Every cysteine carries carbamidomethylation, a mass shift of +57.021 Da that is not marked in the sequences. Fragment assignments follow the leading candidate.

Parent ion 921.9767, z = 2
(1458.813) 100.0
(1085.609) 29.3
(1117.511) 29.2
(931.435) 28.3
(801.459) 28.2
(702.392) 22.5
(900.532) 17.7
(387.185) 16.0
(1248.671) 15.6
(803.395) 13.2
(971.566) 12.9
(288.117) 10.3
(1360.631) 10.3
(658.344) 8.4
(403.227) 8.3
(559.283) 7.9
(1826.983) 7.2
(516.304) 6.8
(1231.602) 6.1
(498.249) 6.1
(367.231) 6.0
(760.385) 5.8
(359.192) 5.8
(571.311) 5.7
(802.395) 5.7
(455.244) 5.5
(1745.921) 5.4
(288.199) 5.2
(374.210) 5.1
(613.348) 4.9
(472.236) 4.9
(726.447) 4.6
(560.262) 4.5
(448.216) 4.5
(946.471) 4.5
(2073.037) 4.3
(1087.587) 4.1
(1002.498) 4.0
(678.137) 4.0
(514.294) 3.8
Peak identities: y4 (472.24), y5 (571.31), y6 (658.34), y8 (802.40), y9 (931.44), y10 (1117.51), b6 (613.35), b7 (726.45), b4-H2O (367.23)
Matches:
  GLTLVELWEGSSVD(-18.01)DIK | speculative
  GLTLVELWEGSSVDD(-18.01)IK | speculative
The fragments leave the site open.
Precursor neutral mass: 1841.939 Da

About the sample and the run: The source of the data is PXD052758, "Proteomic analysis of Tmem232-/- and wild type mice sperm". The sample was obtained from Mus musculus. Recorded for this sample: material: sperm from caudal epididymis; time: 8 weeks old; multiplexed genotypes: Tmem232 knockout and wild type. The peptides come from proteins digested with trypsin. Run on timsTOF Pro. Multiply charged fragments may be listed at their singly charged m/z, since the data were charge-deconvoluted.